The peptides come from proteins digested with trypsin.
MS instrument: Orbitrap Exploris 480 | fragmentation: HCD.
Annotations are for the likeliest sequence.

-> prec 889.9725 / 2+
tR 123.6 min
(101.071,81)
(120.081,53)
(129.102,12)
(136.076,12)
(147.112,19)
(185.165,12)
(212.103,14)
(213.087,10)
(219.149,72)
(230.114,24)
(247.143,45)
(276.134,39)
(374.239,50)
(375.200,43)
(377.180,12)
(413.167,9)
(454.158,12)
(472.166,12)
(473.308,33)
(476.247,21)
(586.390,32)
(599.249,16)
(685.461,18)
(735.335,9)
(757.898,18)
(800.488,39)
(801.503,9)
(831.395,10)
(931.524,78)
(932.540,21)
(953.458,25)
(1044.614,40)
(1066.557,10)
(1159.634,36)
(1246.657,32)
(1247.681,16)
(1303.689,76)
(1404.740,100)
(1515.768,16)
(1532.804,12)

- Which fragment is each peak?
  147.112 → y1 +K
374.239 → y3 +NL
473.308 → y4 +V
586.390 → y5 +L
685.461 → y6 +V
800.488 → y7 +D
931.524 → y8 +M
1044.614 → y9 +I
1159.634 → y10 +D
1246.657 → y11 +S
1303.689 → y12 +G
1404.740 → y13 +T
1532.804 → y14 +Q
247.143 → b2 +VF
375.200 → b3 +Q
476.247 → b4 +T
735.335 → b7 +GSD
129.102 → y1-H2O
1515.768 → y14-NH3
757.898 → y14-H2O(2+)
831.395 → b8-NH3
219.149 → a2
212.103 → QT-H2O internal
230.114 → QT internal
276.134 → FQ internal
377.180 → FQT internal
101.071 → imm. Q
120.081 → imm. F

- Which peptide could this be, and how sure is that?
  VFQTGSDIMDVLVNLK (prob. 0.99)